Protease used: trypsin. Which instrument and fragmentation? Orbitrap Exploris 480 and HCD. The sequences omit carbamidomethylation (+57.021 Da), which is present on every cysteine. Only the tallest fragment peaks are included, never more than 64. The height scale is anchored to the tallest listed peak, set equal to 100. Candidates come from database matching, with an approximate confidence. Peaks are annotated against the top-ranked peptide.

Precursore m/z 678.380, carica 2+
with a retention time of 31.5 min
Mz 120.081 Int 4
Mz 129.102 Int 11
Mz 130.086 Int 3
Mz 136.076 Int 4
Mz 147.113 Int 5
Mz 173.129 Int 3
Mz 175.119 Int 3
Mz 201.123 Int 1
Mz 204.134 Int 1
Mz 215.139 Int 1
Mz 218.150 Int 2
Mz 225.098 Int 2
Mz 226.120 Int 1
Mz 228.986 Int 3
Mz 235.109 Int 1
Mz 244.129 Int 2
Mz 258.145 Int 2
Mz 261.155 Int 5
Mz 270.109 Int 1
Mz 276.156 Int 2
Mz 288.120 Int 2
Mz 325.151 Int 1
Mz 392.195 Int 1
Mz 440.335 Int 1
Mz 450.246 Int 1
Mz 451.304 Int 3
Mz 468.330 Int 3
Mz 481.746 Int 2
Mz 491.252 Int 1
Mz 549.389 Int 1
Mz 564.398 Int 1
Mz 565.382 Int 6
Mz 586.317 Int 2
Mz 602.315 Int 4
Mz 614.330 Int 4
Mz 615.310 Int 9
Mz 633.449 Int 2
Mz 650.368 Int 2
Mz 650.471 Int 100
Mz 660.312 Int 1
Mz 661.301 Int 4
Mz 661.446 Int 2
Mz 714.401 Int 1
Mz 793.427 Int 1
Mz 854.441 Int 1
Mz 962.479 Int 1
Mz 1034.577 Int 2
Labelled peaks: 147.113 -> y1 +K; 276.156 -> y2 +E; 714.401 -> y6; 614.330 -> y11²⁺; 854.441 -> b8; 129.102 -> y1-H2O; 130.086 -> y1-NH3; 258.145 -> y2-H2O
First choice: KTQGLNPDILEK [good]
Elemental formula: C59H102N16O20
Calculated monoisotopic mass: 1354.7456 Da
Backbone bonds with an ion: 5 of 11
Precursor neutral mass: 1354.745 Da